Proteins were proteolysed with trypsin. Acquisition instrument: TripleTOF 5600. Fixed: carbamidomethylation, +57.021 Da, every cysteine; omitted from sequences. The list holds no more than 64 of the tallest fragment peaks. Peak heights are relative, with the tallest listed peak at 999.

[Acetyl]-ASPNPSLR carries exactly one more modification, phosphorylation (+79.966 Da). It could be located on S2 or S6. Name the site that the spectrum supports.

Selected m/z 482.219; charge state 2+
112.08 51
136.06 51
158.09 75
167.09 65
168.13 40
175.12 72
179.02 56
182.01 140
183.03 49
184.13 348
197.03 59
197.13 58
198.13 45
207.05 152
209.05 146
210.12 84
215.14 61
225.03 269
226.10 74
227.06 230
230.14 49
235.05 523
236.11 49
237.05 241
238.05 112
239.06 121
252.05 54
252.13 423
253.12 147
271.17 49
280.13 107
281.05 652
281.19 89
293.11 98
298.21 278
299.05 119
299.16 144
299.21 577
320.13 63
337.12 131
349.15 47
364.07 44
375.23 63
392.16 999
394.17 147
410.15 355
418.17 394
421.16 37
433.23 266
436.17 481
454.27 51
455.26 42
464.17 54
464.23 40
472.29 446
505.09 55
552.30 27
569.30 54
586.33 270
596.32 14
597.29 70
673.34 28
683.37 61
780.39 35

The signal assigned to b2 at 281.05, y4 at 472.29 and y5 at 586.33 is compatible with S2 and not with S6. The location is S2: [Acetyl]-AS[Phospho]PNPSLR.

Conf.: firm, 99%
Annotation:
175.12: y1
375.23: y3
472.29: y4
586.33: y5
683.37: y6
281.05: b2
158.09: y1-NH3
271.17: y2-NH3
454.27: y4-H2O
455.26: y4-NH3
569.30: y5-NH3
280.13: b3-H3PO4
394.17: b4-H3PO4
433.23: precursor-H3PO4++